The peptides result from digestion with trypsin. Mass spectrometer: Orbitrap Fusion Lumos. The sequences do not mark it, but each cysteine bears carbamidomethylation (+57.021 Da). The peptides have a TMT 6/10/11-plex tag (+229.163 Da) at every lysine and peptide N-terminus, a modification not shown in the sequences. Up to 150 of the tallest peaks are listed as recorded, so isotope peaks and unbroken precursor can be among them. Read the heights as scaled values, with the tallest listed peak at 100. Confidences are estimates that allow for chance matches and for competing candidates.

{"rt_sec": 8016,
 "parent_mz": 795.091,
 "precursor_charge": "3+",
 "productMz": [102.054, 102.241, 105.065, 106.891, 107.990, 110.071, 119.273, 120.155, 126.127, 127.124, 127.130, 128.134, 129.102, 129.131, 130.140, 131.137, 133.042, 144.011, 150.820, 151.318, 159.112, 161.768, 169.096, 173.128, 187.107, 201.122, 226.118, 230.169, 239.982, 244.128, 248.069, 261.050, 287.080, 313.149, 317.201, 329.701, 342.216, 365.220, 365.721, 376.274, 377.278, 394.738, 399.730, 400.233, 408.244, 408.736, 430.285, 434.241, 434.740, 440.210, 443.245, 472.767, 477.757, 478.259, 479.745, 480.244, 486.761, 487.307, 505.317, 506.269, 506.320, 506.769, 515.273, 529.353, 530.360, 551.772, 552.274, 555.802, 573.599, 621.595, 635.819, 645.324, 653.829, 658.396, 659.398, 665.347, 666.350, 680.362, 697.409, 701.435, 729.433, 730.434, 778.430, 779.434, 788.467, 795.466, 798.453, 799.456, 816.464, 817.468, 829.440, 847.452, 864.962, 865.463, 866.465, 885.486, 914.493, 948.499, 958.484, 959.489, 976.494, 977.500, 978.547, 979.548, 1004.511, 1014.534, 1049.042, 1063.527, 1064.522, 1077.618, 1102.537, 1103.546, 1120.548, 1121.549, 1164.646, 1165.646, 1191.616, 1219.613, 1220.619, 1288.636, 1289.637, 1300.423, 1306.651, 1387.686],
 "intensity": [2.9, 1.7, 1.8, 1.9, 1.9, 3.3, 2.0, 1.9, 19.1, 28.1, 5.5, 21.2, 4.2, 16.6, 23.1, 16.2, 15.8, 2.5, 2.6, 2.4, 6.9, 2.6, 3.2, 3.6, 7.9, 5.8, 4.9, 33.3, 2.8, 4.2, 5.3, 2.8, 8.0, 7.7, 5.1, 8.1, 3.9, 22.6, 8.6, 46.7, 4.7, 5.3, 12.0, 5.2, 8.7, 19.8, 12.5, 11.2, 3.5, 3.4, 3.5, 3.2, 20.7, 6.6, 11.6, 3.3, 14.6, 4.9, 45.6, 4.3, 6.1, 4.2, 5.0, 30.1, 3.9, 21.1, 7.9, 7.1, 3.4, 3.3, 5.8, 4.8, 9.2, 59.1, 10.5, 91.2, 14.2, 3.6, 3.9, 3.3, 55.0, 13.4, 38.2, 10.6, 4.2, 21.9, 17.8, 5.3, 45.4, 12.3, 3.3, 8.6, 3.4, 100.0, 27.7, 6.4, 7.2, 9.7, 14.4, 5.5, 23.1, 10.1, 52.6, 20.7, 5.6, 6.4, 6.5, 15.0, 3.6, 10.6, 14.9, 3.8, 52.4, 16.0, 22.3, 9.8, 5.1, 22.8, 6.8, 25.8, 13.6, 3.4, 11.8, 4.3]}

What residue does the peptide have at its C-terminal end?
K, that is, lysine.

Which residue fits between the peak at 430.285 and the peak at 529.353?
For a gap of 99.068, the match is valine (V), with residue mass 99.068.

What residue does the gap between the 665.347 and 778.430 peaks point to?
The interval measures 113.083 and matches leucine or isoleucine (L/I), residue mass 113.084.

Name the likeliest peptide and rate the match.
- SLVEASCSGVSVLSLCEK (99%)

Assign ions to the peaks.
102.054	immonium E
126.127	reporter ion
127.124	reporter ion
127.130	reporter ion
128.134	reporter ion
129.131	reporter ion
130.140	reporter ion
131.137	reporter ion
133.042	immonium C(cam)
159.112	VS-28 internal
169.096	VS-18 internal
173.128	LS-28 internal
187.107	VS internal
201.122	LS internal
226.118	SGV-18 internal
230.169	intact tag
244.128	SGV internal
248.069	SC internal
317.201	b1
376.274	y1
377.278	y1 isotope
430.285	b2
487.307	y2-18
505.317	y2
506.320	y2 isotope
529.353	b3
530.360	b3 isotope
658.396	b4
659.398	b4 isotope
665.347	y3
666.350	y3 isotope
701.435	a5
729.433	b5
730.434	b5 isotope
778.430	y4
779.434	y4 isotope
788.467	a6
798.453	b6-18
799.456	b6-18 isotope
816.464	b6
817.468	b6 isotope
847.452	y5-18
865.463	y5
866.465	y5 isotope
948.499	a7
958.484	b7-18
959.489	b7-18 isotope
976.494	b7
977.500	b7 isotope
978.547	y6
979.548	y6 isotope
1063.527	b8
1064.522	b8 isotope
1077.618	y7
1102.537	b9-18
1103.546	b9-18 isotope
1120.548	b9
1121.549	b9 isotope
1164.646	y8
1165.646	y8 isotope
1191.616	a10
1219.613	b10
1220.619	b10 isotope
1288.636	b11-18
1289.637	b11-18 isotope
1306.651	b11

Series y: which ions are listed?
y1, y2, y3, y4, y5, y6, y7 and y8.

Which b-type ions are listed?
b1, b2, b3, b4, b5, b6, b7, b8, b9, b10 and b11.

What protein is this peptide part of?
Peptidase M24 domain-containing protein (PA2G4, A0ABI7ZN17), residues 34 to 51.